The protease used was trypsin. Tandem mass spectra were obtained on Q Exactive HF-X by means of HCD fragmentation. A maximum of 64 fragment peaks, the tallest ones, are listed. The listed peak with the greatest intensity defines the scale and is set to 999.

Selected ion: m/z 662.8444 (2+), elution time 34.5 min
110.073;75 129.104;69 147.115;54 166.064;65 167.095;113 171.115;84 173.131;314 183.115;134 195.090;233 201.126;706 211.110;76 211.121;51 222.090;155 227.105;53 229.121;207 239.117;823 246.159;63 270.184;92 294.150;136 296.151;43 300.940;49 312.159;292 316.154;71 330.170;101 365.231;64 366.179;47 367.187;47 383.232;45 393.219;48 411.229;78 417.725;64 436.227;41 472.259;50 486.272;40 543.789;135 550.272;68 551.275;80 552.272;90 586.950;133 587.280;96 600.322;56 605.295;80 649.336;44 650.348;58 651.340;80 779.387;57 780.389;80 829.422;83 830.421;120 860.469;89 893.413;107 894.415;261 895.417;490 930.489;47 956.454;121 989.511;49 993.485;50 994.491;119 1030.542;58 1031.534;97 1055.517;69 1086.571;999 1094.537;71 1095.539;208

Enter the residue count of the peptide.
11 residues.

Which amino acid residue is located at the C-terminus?
Arginine, written R.

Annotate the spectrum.
1086.571 (y9) | 239.117 (b2) | 543.789 (y9^2+) | 860.469 (y7) | 110.073 (immonium H) | 246.159 (y2) | 600.322 (y5) | 211.121 (a2) | 472.259 (y4) | 989.511 (y8)

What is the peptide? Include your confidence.
THPEFIQPEAR - 0.99
Apparently also in the isolation window: EVTVDEVNAAM[Oxidation]K/2 at m/z 661.33, with 147.115 (y1) | 229.121 (b2) | 294.150 (y2) | 330.170 (b3) | 436.227 (y4) | 550.272 (y5) | 893.413 (y8)